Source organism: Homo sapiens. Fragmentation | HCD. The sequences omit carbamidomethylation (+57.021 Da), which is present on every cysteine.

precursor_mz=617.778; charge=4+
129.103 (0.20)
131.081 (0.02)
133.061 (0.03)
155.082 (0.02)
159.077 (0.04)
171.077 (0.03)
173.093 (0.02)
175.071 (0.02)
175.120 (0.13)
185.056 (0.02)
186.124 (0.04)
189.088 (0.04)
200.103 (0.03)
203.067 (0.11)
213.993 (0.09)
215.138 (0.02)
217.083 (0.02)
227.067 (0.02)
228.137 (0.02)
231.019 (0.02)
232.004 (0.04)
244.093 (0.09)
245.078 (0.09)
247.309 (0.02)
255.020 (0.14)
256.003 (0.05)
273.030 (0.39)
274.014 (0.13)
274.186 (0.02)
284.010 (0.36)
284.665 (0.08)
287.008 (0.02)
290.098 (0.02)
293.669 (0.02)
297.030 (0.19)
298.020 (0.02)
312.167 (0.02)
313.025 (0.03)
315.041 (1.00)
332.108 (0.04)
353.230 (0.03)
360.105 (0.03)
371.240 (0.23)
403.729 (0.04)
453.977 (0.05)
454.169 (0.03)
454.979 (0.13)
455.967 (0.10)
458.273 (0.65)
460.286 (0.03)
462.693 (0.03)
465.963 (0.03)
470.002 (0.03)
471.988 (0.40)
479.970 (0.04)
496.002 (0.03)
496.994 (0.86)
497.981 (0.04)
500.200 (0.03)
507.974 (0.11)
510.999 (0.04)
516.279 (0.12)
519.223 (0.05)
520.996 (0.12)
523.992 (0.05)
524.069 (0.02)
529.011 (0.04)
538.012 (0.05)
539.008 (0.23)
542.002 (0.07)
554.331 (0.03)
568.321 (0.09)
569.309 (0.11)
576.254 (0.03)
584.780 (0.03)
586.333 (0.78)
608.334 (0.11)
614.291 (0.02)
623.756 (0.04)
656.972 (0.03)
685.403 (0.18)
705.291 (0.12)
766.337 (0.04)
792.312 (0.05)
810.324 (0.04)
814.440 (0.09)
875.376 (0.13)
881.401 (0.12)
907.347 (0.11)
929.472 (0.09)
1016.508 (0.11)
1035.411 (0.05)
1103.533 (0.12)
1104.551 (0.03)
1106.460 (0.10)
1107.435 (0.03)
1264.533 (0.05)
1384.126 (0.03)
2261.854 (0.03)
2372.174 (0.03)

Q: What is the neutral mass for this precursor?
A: A neutral mass of 2467.083 Da follows from (m/z − 1.00728) × 4.

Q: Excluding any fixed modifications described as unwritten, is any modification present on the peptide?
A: No reportable modification.

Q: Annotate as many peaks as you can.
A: 175.120 y1, 186.124 y3++, 274.186 y2, 284.665 y5-H2O++, 290.098 internal SSD, 293.669 y5++, 332.108 internal ESD, 353.230 y3-H2O, 371.240 y3, 454.169 b9++, 458.273 y4, 519.223 b5, 568.321 y5-H2O, 569.309 y5-NH3, 576.254 b6, 586.333 y5, 623.756 b13-H2O++, 685.403 y6, 705.291 b7, 792.312 b8, 814.440 y7, 907.347 b9, 929.472 y8, 1016.508 y9, 1035.411 b10, 1103.533 y10, 1106.460 b11, 1264.533 b13

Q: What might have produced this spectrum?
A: KMGSDGESDQASATSSDEVQSPVR (99%)

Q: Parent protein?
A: Cyclin-dependent kinase 16 (CDK16, Q00536), residues 75 to 98.